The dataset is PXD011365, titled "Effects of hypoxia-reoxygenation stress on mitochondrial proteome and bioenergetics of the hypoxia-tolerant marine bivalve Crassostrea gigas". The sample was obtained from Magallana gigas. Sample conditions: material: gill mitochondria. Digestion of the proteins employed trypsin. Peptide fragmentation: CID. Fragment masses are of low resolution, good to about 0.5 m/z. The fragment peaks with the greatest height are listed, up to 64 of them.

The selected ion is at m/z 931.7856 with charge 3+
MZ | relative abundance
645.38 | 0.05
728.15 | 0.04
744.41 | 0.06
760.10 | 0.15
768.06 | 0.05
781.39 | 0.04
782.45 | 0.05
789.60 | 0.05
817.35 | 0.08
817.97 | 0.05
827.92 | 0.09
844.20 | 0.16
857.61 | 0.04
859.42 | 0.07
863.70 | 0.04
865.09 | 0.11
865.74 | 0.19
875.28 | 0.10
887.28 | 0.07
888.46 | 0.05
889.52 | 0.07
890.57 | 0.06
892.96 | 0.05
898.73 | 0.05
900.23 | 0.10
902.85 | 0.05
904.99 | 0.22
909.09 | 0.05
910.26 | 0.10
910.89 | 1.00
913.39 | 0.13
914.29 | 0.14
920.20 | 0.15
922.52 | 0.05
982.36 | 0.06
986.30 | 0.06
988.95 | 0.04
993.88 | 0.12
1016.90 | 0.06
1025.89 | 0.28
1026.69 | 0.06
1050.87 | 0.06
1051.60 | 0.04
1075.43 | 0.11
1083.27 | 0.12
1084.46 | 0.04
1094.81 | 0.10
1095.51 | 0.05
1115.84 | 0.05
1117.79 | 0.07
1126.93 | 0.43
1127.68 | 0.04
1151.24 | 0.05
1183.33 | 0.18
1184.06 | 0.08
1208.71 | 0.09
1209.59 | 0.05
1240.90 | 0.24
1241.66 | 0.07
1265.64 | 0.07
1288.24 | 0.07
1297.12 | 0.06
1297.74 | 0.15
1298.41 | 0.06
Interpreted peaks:
mz,ion
645.38,y(5)
760.10,y(12)++
817.35,y(13)++
875.28,y(14)++
1083.27,y(18)++
1126.93,y(19)++
1183.33,y(20)++
1240.90,y(21)++
1297.12,y(22)++
1075.43,b(19)++
1025.89,y(17)++ or b(18)++
Suggested sequence: SLLDLSDSTLDDKKM(ox)EELVTSM(ox)YK, probability 99%
Elemental formula: C118H197N27O46S2
Calculated monoisotopic mass: 2792.3347 Da
Mass error: +0.1 ppm
Intensity explained: 27%
Cleavages seen: 9 of 23
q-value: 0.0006
Order taken from the database: S1-L2, D7-L10, K13-V19, T20-K24